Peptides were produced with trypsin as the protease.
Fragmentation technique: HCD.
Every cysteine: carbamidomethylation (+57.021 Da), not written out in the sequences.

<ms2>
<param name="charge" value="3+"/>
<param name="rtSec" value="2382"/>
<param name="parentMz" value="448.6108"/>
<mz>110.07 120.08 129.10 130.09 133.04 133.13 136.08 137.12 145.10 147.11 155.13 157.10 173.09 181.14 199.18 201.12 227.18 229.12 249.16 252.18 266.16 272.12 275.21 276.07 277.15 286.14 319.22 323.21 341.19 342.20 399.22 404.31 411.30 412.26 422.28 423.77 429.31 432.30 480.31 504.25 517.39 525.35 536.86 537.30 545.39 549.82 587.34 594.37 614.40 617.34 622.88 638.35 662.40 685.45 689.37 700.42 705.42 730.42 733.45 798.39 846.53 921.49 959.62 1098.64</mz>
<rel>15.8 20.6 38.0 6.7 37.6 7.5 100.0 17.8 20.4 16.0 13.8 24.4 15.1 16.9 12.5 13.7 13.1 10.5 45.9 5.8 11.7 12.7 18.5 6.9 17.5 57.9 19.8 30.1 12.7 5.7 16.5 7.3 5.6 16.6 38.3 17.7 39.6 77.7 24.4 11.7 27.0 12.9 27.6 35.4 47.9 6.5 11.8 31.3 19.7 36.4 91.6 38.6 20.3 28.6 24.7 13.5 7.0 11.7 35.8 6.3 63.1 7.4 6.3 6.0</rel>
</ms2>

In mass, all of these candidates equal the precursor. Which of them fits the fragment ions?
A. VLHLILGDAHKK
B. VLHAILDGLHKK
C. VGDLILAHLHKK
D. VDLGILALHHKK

VGDLILAHLHKK, listed as C.

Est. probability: 0.99
Ion assignments: 110.07 immonium H; 129.10 a2+; 130.09 y1-NH3+; 147.11 y1+; 157.10 b2+; 272.12 b3+; 275.21 y2+; 286.14 int(GDL); 342.20 int(DLI); 399.22 int(GDLI); 411.30 int(LILA); 412.26 y3+; 423.77 y7++; 480.31 y8++; 525.35 y4+; 536.86 y9++; 594.37 y10++; 622.88 y11++; 662.40 y5+; 733.45 y6+; 846.53 y7+; 959.62 y8+